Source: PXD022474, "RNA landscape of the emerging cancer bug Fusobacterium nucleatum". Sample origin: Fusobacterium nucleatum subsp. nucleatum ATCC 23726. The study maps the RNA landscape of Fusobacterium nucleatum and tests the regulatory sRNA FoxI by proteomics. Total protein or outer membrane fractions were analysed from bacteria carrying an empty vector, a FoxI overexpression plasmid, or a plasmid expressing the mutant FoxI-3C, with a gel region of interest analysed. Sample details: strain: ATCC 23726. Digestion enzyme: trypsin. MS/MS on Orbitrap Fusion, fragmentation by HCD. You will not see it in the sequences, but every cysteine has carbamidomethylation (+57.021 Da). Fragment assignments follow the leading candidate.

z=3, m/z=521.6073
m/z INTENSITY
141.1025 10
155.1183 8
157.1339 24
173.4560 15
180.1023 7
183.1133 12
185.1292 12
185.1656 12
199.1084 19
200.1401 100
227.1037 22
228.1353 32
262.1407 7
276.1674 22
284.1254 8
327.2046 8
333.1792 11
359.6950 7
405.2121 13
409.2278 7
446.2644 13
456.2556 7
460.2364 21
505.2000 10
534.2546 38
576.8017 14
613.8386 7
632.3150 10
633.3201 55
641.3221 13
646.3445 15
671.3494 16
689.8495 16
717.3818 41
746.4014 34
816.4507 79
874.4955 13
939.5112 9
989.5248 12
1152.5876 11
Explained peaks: {"a(2)": 157.13, "b(2)": 185.13, "y(2)": 276.17, "y(3)": 405.21, "y(11)+++": 460.24, "y(4)": 534.25, "y(9)++": 576.80, "y(10)-H2O++": 632.32, "y(5)": 633.32, "y(10)++": 641.32, "y(11)++": 689.85, "y(6)": 746.40, "y(7)": 874.50, "y(8)": 989.52, "y(9)": 1152.59}
Putative peptide: LAPEYDKLVEETR
How sure: 50%
Other contenders: IAPEYDKLVEETR (confidence 50%)
These differ only by I and L, which have the same mass.
Measured neutral mass: 1561.800 Da